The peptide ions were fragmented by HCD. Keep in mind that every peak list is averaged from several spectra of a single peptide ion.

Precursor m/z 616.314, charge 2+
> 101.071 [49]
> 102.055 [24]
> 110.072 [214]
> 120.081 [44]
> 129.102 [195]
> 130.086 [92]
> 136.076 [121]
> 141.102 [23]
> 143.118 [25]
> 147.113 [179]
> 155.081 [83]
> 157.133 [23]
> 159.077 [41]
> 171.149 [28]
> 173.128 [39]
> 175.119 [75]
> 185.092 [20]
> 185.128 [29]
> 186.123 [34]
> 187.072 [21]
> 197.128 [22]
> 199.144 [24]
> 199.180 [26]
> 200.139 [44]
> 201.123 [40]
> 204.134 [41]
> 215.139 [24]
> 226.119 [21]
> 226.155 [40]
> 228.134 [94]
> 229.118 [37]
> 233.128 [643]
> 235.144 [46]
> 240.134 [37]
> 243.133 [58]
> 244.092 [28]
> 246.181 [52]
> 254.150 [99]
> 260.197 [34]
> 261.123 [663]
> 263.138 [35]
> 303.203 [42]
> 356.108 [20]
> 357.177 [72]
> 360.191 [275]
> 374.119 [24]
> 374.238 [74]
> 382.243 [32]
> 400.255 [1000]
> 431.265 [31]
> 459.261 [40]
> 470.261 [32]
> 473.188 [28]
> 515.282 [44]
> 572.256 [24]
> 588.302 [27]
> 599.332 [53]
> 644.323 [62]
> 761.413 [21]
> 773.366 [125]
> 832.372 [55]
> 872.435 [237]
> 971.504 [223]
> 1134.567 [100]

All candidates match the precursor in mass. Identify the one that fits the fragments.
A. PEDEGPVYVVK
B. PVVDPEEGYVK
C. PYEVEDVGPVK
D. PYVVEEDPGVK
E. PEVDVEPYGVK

Answer: D, PYVVEEDPGVK.

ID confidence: near certain, 99%
Annotation: imm E = 102.055, y1-H2O = 129.102, y1-NH3 = 130.086, imm Y = 136.076, y1 = 147.113, PG internal = 155.081, VV-CO internal = 171.149, VV internal = 199.144, VE-CO internal = 201.123, VE internal = 229.118, a2 = 233.128, YV-CO internal = 235.144, y2 = 246.181, PGV internal = 254.150, b2 = 261.123, YV internal = 263.138, y3 = 303.203, EED-H2O internal = 356.108, b3 = 360.191, EED internal = 374.119, y4-H2O = 382.243, y4 = 400.255, a4 = 431.265, b4 = 459.261, VEED internal = 473.188, y5 = 515.282, b5 = 588.302, y6 = 644.323, y7 = 773.366, b7 = 832.372, y8 = 872.435, y9 = 971.504, y10 = 1134.567